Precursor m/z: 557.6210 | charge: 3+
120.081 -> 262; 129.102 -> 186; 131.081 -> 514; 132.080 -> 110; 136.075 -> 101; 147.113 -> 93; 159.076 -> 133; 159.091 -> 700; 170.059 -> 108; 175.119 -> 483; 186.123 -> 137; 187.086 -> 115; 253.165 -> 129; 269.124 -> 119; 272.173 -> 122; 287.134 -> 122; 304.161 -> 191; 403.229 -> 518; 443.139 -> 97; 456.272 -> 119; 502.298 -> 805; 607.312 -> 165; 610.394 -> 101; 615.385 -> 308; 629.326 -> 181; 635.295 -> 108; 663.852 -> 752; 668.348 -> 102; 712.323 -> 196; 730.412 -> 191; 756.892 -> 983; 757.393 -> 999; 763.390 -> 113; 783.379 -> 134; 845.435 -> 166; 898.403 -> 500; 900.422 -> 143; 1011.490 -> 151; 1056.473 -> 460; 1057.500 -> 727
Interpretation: SAWLRPDDDIVVER
Reliability: 99%
Other contenders: none
Error: -0.7 ppm; Intensity explained: 66%; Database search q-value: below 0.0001
Peaks accounted for: 175.119 y1, 304.161 y2, 403.229 y3, 502.298 y4, 615.385 y5, 730.412 y6, 845.435 y7, 607.312 y10++, 663.852 y11++, 756.892 y12++, 159.076 b2, 1056.473 b9, 287.134 y2-NH3, 131.081 a2, 443.139 internal PDDD, 456.272 internal WLR, 159.091 imm. W, 757.393 y12++ iso1

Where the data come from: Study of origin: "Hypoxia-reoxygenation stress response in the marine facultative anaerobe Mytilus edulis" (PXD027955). This one is from Mytilus edulis. Recorded for this sample: material: digestive gland mitochondria; extract: phosphoprotein enrichment; treatment: hypoxia-reoxygenation (10 min anoxia, 15 min reoxygenation). Digestion enzyme: trypsin. Instrument | Q Exactive.